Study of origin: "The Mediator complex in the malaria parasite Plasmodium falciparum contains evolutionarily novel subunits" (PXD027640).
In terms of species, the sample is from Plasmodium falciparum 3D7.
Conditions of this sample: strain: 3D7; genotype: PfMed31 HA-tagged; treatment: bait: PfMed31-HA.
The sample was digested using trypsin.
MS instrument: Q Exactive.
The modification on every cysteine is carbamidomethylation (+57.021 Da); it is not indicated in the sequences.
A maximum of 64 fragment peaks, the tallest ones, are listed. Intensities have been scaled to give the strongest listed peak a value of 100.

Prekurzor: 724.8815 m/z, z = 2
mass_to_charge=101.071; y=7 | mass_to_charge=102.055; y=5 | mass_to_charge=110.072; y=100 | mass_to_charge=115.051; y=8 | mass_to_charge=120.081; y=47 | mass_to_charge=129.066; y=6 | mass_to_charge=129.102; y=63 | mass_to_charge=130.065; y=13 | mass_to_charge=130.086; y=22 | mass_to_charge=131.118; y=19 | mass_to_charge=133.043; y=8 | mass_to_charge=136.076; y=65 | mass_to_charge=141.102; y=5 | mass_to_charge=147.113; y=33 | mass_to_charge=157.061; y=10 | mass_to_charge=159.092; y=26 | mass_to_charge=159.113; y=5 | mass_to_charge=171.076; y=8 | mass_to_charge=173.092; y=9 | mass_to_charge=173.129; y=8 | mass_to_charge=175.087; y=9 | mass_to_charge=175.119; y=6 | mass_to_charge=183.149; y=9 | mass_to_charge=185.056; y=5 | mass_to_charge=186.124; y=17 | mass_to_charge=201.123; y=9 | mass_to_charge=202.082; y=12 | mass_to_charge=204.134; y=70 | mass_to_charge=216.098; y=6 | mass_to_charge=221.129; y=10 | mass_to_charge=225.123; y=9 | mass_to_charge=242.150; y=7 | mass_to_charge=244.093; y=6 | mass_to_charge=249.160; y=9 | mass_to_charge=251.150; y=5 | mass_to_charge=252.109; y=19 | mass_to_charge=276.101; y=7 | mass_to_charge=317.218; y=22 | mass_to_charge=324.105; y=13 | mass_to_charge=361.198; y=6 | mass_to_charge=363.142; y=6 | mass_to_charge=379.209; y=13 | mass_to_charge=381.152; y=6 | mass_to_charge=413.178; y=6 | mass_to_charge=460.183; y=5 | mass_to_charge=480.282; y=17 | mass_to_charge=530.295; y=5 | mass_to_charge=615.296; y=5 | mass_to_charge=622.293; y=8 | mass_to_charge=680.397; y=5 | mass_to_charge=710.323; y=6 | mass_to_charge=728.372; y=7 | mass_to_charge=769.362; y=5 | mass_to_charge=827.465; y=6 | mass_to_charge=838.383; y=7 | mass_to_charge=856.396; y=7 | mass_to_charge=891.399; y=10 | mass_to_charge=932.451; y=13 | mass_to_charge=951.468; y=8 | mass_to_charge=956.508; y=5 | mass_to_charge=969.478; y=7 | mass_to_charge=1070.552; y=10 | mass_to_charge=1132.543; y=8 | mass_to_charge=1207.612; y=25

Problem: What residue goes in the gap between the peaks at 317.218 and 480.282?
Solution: Peak-to-peak difference 163.064; matches tyrosine (Y), residue mass 163.063.

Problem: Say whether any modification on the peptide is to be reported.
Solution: Negative.

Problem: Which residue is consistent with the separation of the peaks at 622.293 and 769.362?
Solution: That is a gap of 147.069, so it matches phenylalanine (F) (residue mass 147.068).

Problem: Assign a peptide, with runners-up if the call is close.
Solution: {"LQHNEFSIYIGK": 0.99}

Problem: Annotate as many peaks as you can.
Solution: [(110.072, "imm H"), (204.134, "y2"), (136.076, "imm Y"), (129.102, "y1-H2O"), (120.081, "imm F"), (147.113, "y1"), (1207.612, "y10"), (130.086, "y1-NH3"), (317.218, "y3"), (252.109, "HN internal"), (480.282, "y4"), (186.124, "y2-H2O"), (379.209, "b3"), (1070.552, "y9"), (225.123, "b2-NH3"), (201.123, "SI internal"), (951.468, "b8-H2O"), (1132.543, "b9"), (622.293, "b5"), (173.129, "SI-CO internal"), (969.478, "b8"), (856.396, "b7"), (101.071, "imm Q"), (242.150, "b2"), (838.383, "b7-H2O"), (244.093, "NE internal"), (363.142, "HNE-H2O internal"), (381.152, "HNE internal"), (216.098, "NE-CO internal"), (827.465, "y7"), (361.198, "b3-H2O"), (956.508, "y8"), (102.055, "imm E"), (680.397, "y6"), (769.362, "b6")]